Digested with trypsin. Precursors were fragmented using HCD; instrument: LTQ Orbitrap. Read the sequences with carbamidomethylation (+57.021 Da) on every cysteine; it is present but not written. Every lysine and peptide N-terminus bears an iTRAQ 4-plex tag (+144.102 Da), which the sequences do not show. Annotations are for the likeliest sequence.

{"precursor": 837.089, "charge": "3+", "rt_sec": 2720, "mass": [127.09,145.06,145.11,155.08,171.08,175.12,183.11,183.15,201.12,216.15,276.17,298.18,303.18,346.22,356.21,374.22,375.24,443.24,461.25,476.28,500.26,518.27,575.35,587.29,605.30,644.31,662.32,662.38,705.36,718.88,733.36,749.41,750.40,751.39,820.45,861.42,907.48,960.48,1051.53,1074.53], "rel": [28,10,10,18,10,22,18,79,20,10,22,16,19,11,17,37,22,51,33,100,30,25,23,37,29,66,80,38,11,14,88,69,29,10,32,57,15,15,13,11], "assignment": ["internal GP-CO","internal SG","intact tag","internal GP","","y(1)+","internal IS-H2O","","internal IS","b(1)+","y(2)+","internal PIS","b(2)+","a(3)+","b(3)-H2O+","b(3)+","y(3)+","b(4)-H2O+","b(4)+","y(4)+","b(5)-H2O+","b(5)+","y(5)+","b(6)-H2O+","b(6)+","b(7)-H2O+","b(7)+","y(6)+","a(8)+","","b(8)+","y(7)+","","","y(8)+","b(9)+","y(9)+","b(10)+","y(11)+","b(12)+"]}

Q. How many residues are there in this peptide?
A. A total of 27 residues.

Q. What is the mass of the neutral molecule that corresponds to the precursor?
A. 2508.245 Da = 3 × (m/z − 1.00728).

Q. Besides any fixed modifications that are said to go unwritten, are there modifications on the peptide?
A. None.

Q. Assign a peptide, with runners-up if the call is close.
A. ASASGSGAQVGGPISSGSSASSVTVTR
Confidence: 99%
Alternative assignments: none found

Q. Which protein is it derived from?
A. Prelamin-A/C (LMNA, P02545), residues 598 to 624.

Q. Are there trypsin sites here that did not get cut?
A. None were missed.

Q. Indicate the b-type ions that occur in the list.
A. b1, b2, b3, b4, b5, b6, b7, b8, b9, b10 and b12.

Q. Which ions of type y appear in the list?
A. y1, y2, y3, y4, y5, y6, y7, y8, y9 and y11.